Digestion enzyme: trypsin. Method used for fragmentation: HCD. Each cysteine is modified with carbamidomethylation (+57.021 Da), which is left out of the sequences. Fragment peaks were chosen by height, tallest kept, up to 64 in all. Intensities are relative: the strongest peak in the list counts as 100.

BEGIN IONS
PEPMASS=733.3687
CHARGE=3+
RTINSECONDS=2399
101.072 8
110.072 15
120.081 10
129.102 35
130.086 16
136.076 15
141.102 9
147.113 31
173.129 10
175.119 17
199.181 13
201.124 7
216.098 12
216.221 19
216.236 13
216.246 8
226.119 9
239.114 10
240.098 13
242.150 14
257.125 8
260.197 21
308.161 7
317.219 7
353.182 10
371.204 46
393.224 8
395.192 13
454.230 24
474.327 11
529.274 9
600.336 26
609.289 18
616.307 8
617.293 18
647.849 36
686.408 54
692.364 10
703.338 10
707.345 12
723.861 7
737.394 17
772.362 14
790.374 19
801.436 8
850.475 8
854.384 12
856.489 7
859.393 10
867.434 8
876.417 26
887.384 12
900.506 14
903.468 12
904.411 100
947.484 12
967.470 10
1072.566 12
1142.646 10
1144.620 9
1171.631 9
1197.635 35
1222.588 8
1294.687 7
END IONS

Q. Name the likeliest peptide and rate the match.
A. RVN(deam)SASSSNPPAEVDPDTILK
Certainty: near certain, 98%

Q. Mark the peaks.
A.
| m/z | ion |
|---|---|
| 904.411 | b(9) |
| 686.408 | y(6) |
| 371.204 | b(3) |
| 647.849 | y(12)++ |
| 129.102 | y(1)-H2O |
| 1197.635 | y(11) |
| 147.113 | y(1) |
| 876.417 | a(9) |
| 260.197 | y(2) |
| 790.374 | b(8) |
| 609.289 | int PPAEVD |
| 130.086 | y(1)-NH3 |
| 772.362 | b(8)-H2O |
| 900.506 | y(8) |
| 395.192 | int PPAE |
| 887.384 | b(9)-NH3 |
| 854.384 | b(17)-NH3++ |
| 474.327 | y(4) |
| 703.338 | b(7) |
| 120.081 | b(2)-NH3++ |
| 529.274 | b(5) |
| 801.436 | y(7) |
| 616.307 | b(6) |
| 1294.687 | y(12) |

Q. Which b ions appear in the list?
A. b3, b5, b6, b7, b8 and b9.

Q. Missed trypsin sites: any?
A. The number of missed sites is 1: after R1.